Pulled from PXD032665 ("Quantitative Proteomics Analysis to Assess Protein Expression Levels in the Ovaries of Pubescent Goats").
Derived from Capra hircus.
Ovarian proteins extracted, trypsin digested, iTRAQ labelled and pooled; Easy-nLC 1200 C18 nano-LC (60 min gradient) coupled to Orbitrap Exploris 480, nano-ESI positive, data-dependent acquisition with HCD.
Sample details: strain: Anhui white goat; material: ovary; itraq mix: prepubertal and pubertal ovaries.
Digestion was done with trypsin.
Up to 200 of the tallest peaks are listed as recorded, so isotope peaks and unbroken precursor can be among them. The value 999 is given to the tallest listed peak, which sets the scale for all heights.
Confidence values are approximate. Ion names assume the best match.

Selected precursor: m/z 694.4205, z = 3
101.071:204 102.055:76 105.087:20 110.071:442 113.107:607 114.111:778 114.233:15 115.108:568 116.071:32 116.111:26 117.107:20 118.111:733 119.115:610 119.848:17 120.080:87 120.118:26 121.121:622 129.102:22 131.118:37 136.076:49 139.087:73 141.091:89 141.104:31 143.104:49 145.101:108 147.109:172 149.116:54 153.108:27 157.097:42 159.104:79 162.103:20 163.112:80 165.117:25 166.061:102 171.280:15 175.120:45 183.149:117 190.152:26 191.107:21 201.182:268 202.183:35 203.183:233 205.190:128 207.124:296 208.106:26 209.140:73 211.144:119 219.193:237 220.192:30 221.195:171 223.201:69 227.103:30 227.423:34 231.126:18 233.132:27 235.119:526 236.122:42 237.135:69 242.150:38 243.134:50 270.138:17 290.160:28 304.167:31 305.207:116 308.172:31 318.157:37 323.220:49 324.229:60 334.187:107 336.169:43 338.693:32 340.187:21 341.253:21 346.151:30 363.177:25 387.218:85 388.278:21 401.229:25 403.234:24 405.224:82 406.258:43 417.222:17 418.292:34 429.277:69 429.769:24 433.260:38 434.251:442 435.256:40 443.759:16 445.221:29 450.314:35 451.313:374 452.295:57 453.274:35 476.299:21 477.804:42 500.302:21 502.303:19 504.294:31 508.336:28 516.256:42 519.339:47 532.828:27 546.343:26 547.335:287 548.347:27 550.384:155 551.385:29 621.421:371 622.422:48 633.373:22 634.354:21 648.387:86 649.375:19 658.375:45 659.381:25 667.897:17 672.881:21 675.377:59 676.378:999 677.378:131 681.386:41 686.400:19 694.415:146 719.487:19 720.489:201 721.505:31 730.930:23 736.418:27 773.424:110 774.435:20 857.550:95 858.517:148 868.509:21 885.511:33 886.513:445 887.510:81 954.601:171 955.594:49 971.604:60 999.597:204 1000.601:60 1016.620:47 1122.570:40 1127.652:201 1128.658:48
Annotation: 676.378 -> b3, 114.111 -> reporter, 118.111 -> reporter, 121.121 -> reporter, 119.115 -> reporter, 113.107 -> reporter, 115.108 -> reporter, 235.119 -> int. PH, 886.513 -> b5, 434.251 -> b1, 110.071 -> imm H, 451.313 -> y1, 621.421 -> y3, 207.124 -> int. PH-CO, 547.335 -> b2, 101.071 -> imm Q, 999.597 -> b6, 720.489 -> y4, 1127.652 -> b7, 954.601 -> y6, 550.384 -> y2, 858.517 -> a5, 677.378 -> b3 M+1, 211.144 -> int. PL, 183.149 -> int. PL-CO, 773.424 -> b4, 334.187 -> int. PHV, 857.550 -> y5, 648.387 -> a3, 405.224 -> int. PHVA, 887.510 -> b5 M+1, 102.055 -> imm E, 209.140 -> int. HV-CO, 237.135 -> int. HV, 429.277 -> y5 2+, 1000.601 -> b6 M+1, 971.604 -> a6, 324.229 -> int. PLL, 243.134 -> int. LE, 1128.658 -> b7 M+1, 622.422 -> y3 M+1, 519.339 -> a2, 658.375 -> b3-H2O, 406.258 -> a1, 236.122 -> int. PH M+1, 477.804 -> y6 2+, 681.386 -> b9 2+, 435.256 -> b1 M+1, 242.150 -> int. LQ, 308.172 -> int. HVA, 227.103 -> int. EP, 551.385 -> y2 M+1, 120.118 -> reporter, 116.111 -> reporter, 363.177 -> int. QPH, 659.381 -> b3-H2O M+1, 868.509 -> b5-H2O, 340.187 -> int. LEP, 774.435 -> b4 M+1, 117.107 -> reporter, 686.400 -> int. PLLQPH
Putative peptide: [iTRAQ8plex]-ELEPLLQPHVAVK[iTRAQ8plex] [firm]
PTMs: an iTRAQ 8-plex tag on the N-terminus and an iTRAQ 8-plex tag on K13
Calculated monoisotopic mass: 2080.2506 Da
Precursor error: -5.2 ppm
Explained intensity: 73%
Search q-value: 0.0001
Neutral mass: 2080.240 Da
Order not shown by the fragments: none